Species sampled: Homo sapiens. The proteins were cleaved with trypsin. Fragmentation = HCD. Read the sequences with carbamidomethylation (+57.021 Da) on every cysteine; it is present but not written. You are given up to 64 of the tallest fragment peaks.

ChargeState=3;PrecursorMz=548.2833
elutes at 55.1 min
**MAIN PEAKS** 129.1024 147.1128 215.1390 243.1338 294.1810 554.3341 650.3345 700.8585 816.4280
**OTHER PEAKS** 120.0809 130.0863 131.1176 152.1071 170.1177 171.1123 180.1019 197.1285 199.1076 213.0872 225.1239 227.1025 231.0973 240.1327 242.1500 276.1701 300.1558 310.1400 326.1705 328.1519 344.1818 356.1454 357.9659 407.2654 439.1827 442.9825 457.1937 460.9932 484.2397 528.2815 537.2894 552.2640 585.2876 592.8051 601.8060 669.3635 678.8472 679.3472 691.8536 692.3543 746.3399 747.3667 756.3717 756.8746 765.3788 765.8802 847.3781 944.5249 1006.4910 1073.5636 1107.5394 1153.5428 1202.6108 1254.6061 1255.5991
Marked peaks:
| m/z | ion |
|---|---|
| 147.1128 | y1 |
| 294.1810 | y2 |
| 407.2654 | y3 |
| 554.3341 | y4 |
| 669.3635 | y5 |
| 816.4280 | y6 |
| 944.5249 | y7 |
| 1073.5636 | y8 |
| 537.2894 | y8++ |
| 1202.6108 | y9 |
| 601.8060 | y9++ |
| 650.3345 | y10++ |
| 700.8585 | y11++ |
| 765.3788 | y12++ |
| 243.1338 | b2 |
| 344.1818 | b3 |
| 129.1024 | y1-H2O |
| 130.0863 | y1-NH3 |
| 276.1701 | y2-H2O |
| 528.2815 | y8-H2O++ |
| 592.8051 | y9-H2O++ |
| 691.8536 | y11-H2O++ |
| 756.3717 | y12-H2O++ |
| 225.1239 | b2-H2O |
| 326.1705 | b3-H2O |
| 552.2640 | b5-H2O |
| 215.1390 | a2 |
| 171.1123 | int(TP-CO) |
| 199.1076 | int(TP) |
| 213.0872 | int(Q[Deamidated]T-H2O) |
| 227.1025 | int(PE) |
| 231.0973 | int(Q[Deamidated]T) |
| 310.1400 | int(Q[Deamidated]TP-H2O) |
| 328.1519 | int(Q[Deamidated]TP) |
| 356.1454 | int(PEE) |
| 457.1937 | int(Q[Deamidated]TPE) |
| 484.2397 | int(PEEK) |
| 746.3399 | int(PEEKFD) |
| 120.0809 | F immonium |
| 692.3543 | y11-H2O++ 13C |
| 756.8746 | y12-H2O++ 13C |
| 765.8802 | y12++ 13C |
Top candidate: LQ[Deamidated]TPEEKFDFLFK (firm, 99%)
Modifications: deamidation on Q2 | Formula: C79H115N15O23 | Source protein: Beta-taxilin (TXLNB, Q8N3L3) | Protein positions: 155-167 | Protein's organism: Homo sapiens | Observed mass: 1641.828 Da | Stretches of unproven order: none